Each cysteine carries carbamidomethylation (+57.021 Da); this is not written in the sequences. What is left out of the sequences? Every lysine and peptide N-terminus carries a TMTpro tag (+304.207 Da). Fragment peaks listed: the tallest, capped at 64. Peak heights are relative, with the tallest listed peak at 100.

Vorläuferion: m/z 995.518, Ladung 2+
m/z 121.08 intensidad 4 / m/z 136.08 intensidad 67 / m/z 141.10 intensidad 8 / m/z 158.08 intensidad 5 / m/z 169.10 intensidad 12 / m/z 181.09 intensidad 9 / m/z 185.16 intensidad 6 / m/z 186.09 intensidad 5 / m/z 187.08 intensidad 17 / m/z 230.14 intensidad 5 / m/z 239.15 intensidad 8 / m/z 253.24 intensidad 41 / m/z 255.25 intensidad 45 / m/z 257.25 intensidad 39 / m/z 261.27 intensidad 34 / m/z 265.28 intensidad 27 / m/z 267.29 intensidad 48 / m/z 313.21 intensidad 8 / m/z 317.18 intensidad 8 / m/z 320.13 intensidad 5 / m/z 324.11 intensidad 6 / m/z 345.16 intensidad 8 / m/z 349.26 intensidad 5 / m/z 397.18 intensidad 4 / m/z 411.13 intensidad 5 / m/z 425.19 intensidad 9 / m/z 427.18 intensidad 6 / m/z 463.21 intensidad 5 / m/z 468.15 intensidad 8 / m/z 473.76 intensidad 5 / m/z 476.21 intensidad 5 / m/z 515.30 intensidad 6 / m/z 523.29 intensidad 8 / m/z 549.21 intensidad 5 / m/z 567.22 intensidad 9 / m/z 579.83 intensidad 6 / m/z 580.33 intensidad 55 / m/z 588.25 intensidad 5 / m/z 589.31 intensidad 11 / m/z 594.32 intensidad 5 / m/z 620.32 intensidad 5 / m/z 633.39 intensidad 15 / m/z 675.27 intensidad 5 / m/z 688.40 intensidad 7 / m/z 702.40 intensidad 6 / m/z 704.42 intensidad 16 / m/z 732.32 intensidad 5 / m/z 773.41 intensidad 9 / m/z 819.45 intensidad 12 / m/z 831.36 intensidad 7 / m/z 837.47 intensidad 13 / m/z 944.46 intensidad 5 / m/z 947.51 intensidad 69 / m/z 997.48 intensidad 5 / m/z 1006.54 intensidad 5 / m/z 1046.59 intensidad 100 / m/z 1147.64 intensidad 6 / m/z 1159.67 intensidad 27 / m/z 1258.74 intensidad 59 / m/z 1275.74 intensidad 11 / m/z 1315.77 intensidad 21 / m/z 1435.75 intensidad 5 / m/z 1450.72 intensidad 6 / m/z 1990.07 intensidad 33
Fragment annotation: 425.19 -> y3 +CVF, 588.25 -> y4 +Y, 675.27 -> y5 +S, 831.36 -> y7 +VG, 944.46 -> y8 +L, 633.39 -> b3 +QTV, 704.42 -> b4 +A, 819.45 -> b5 +D, 947.51 -> b6 +Q, 1046.59 -> b7 +V, 1159.67 -> b8 +L, 1258.74 -> b9 +V, 1315.77 -> b10 +G, 468.15 -> int. GSYC, 136.08 -> imm. Y
Possible peptides: {"QTVADQVLVGSYCVF": "near certain, 99%"}
Mods: only the fixed ones
Molecular formula: C83[13C]7H141N19[15N]2O27S
Bond coverage: 10 of 14
Specificity: one end was not made by the enzyme
Residues whose order the peaks leave open: Q1-V3, C13-F15

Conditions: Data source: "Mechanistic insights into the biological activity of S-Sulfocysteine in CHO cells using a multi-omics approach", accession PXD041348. The material is from Cricetulus griseus. Recorded for this sample: run type: fraction series; strain: CHO-K1 GS; material: cells; extract: tryptic peptides, high pH reversed-phase fraction; fraction: fraction 3. Digestion protease: trypsin. Measurements were performed with timsTOF Pro as the instrument.